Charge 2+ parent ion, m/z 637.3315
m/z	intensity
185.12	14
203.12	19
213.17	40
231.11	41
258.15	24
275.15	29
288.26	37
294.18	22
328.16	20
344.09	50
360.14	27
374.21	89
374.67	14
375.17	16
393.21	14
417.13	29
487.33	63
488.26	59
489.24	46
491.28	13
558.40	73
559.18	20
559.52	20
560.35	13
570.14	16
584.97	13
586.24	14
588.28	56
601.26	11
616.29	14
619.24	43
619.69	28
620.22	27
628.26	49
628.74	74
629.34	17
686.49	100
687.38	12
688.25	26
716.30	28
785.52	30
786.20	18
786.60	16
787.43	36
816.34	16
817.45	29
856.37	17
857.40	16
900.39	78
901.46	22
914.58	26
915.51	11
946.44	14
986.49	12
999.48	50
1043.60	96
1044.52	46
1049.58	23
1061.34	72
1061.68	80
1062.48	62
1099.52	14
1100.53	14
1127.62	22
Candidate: TEEEVQALVQK (0.99)
Mods: none | Theoretical neutral mass: 1272.6561 Da | Error: -6.0 ppm | Share of listed intensity explained: 54% | Bond coverage: 9 of 10 | Protein match: CCDC81 HU domain-containing protein (AB1Y20_009737, A0AB34K587) | Precursor neutral mass: 1272.648 Da | Residues the ladder does not order: T1-E2
Fragment assignments:
ion	m/z
a2	203.12
b2-H2O	213.17
b2	231.11
y2-NH3	258.15
y2	275.15
y6^2	344.09
b3	360.14
y3	374.21
y7^2	393.21
y4	487.33
y5	558.40
b5	588.28
precursor-H2O^2	628.74
y6	686.49
y6 isotope	687.38
b6	716.30
y7	785.52
b7	787.43
b8	900.39
b8 isotope	901.46
y8	914.58
y8 isotope	915.51
b9	999.48
y9	1043.60
y9 isotope	1044.52
b10	1127.62

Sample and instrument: The sample derives from Prymnesium parvum. Sample conditions: strain: 12B1; material: lyophilized cell pellet; extract: tryptic peptides (urea/SDS lysate). The protease used was trypsin. MS2 spectra: CID, acquired on Orbitrap Fusion. Expect fragment mass errors of up to 0.5 m/z.